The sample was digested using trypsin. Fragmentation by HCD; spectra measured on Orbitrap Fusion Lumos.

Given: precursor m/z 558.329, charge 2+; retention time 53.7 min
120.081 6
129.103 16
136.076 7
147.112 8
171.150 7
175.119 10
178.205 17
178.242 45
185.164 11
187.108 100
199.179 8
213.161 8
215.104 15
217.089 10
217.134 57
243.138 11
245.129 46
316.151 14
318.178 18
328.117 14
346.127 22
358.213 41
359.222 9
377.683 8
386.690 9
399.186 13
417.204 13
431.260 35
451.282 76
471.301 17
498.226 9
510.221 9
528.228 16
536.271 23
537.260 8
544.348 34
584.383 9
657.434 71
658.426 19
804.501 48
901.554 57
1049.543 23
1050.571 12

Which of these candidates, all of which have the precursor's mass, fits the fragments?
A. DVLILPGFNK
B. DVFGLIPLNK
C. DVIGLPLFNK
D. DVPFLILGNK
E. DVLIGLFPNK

D
The b and y ions that match come to 4 for A, 6 for B, 4 for C, 9 for D and 5 for E.

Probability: 99%
Assignments:
187.108	a2
451.282	y8^2+
657.434	y6
217.134	PF-28 internal
901.554	y8
804.501	y7
245.129	PF internal
358.213	PFL internal
431.260	y4
544.348	y5
318.178	y3
471.301	PFLI internal
129.103	y1-18
215.104	b2
584.383	PFLIL internal
147.112	y1
120.081	immonium F